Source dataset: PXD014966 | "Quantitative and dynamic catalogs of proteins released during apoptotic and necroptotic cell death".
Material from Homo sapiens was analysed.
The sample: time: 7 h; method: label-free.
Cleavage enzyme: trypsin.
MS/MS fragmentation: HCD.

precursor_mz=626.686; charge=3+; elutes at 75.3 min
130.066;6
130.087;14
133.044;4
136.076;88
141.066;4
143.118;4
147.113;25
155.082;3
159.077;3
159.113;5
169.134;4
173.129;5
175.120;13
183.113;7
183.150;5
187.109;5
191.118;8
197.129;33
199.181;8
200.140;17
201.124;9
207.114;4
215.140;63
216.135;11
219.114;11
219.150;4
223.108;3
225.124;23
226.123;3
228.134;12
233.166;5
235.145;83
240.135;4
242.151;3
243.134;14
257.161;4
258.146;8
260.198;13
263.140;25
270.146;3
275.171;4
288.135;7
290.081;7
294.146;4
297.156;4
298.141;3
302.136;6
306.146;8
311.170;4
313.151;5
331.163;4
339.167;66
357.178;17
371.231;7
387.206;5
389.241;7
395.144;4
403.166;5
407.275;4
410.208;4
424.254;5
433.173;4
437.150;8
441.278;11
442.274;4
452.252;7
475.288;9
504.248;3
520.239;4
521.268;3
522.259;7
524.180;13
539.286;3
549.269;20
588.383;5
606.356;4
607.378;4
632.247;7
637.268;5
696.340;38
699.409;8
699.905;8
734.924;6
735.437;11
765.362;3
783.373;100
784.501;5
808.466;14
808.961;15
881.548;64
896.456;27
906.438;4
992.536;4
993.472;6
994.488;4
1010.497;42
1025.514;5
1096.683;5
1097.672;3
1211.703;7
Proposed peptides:
- YVFASVDSKPPVISLQK (0.99)
Chemical formula: C88H140N20O25
Calculated monoisotopic mass: 1877.0299 Da
Explained intensity: 36%
Bond coverage: 10 of 16
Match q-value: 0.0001
Protein's organism: Homo sapiens
Precursor neutral mass: 1877.036 Da
Order not fixed by the main ion series: Y1-V2, S5-V6, S8-K9, P11-I13, S14-L15
Fragment matches: 130.087 -> y1-NH3 | 136.076 -> Imm-Y | 147.113 -> y1 | 235.145 -> a2 | 257.161 -> y2-H2O | 258.146 -> y2-NH3 | 263.140 -> b2 | 275.171 -> y2 | 288.135 -> internal-FAS-H2O | 302.136 -> internal-SVD | 306.146 -> internal-FAS | 313.151 -> internal-DSK-H2O | 331.163 -> internal-DSK | 371.231 -> y3-NH3 | 410.208 -> b3 | 441.278 -> y8++ | 475.288 -> y4 | 606.356 -> y11++ | 607.378 -> internal-PPVISL | 699.409 -> y13++ | 699.905 -> y13++ isotope | 734.924 -> y14++ | 784.501 -> y7 | 808.466 -> y15++ | 808.961 -> y15++ isotope | 881.548 -> y8 | 1096.683 -> y10 | 1211.703 -> y11